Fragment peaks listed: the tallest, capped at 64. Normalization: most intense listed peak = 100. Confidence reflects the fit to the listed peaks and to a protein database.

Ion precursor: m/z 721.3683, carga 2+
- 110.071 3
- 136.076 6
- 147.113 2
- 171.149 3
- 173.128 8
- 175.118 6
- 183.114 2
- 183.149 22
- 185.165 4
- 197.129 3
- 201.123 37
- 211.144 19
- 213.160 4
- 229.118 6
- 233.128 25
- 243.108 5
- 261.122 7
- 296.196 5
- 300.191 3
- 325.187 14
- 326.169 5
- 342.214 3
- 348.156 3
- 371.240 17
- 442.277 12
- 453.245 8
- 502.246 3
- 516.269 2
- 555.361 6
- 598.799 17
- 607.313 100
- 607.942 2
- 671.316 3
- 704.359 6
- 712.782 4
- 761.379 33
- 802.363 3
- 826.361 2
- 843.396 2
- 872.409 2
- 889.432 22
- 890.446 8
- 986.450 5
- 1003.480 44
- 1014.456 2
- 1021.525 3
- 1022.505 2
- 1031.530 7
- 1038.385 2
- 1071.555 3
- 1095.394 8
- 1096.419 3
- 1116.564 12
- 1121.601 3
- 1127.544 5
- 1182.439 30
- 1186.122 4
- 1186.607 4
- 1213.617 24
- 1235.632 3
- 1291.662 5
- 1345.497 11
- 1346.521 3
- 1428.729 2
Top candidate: DIPLNQGC(mmts)LAPVR
Confidence: 0.99
Calculated mass: 1440.7217 Da
Mass error: +0.2 ppm
Bonds covered: 10 of 12
Protein match: 5-oxoprolinase (Oplah, P97608)
Protein positions: 1046-1058
Observed mass: 1440.722 Da
Stretches of unproven order: D1-I2, P11-V12
Fragment matches:
  607.313 y11++
  1003.480 y9
  201.123 a2
  761.379 y7
  1213.617 y11
  889.432 y8
  183.149 internal-IP-CO
  211.144 internal-IP
  598.799 y11-NH3++
  371.240 y3
  325.187 internal-PLN
  1116.564 y10
  442.277 y4
  453.245 internal-PLNQ
  555.361 y5
  229.118 b2
  704.359 y6
  175.118 y1
  986.450 y9-NH3
  326.169 b3
  243.108 internal-NQ
  197.129 internal-PV
  502.246 y9++
  872.409 y8-NH3

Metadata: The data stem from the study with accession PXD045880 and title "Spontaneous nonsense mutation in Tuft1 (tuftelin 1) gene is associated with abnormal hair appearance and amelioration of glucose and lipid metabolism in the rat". Species: Rattus norvegicus. The sample: strain: BXH6 recombinant inbred; material: liver; genotype: wild type. The peptides result from digestion with trypsin. The mass spectrometer used was Orbitrap Exploris 480, with HCD as the fragmentation method.